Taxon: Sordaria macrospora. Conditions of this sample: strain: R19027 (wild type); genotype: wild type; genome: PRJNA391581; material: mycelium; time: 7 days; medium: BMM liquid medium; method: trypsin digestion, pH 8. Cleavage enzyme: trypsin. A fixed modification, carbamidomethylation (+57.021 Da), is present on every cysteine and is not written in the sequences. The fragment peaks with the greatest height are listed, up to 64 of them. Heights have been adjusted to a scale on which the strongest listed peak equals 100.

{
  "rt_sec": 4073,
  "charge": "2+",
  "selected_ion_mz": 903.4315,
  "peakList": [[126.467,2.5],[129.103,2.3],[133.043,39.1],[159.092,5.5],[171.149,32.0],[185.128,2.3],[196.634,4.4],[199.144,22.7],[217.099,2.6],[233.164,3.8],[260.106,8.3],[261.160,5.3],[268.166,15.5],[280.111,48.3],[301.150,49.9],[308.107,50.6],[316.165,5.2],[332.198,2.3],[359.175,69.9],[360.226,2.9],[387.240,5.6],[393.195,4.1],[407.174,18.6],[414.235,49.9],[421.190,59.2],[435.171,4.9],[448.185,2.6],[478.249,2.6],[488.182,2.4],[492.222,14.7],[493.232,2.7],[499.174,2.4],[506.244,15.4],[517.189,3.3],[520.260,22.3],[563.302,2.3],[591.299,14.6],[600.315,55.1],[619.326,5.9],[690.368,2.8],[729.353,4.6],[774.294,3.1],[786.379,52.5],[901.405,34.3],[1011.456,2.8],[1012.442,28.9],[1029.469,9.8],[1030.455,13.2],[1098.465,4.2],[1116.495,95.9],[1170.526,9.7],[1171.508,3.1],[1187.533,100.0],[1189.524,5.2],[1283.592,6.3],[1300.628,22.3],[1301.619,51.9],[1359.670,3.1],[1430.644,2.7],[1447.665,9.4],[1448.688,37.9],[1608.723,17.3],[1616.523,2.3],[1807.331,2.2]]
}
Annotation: 301.150 y3 +N(-17.03)GK, 414.235 y4 +I, 600.315 y5 +W, 729.353 y6 +E, 786.379 y7 +G, 901.405 y8 +D, 1029.469 y9 +Q, 1116.495 y10 +S, 1187.533 y11 +A, 1300.628 y12 +L, 199.144 b2 +VV, 359.175 b3 +C, 506.244 b4 +F, 619.326 b5 +L, 690.368 b6 +A, 129.103 y1-H2O, 1011.456 y9-H2O, 1012.442 y9-NH3, 1283.592 y12-NH3, 1189.524 b11-NH3, 171.149 a2, 478.249 a4, 185.128 LA internal, 233.164 FL-CO internal, 260.106 VC internal, 261.160 FL internal, 280.111 CF-CO internal, 308.107 CF internal, 332.198 FLA internal, 407.174 VCF internal, 421.190 CFL internal, 520.260 VCFL internal, 133.043 Imm-C(cam), 159.092 Imm-W
Peptide call: VVCFLASQDGEWIN(-17.03)GK
Confidence: more likely than not
Precursor neutral mass: 1804.848 Da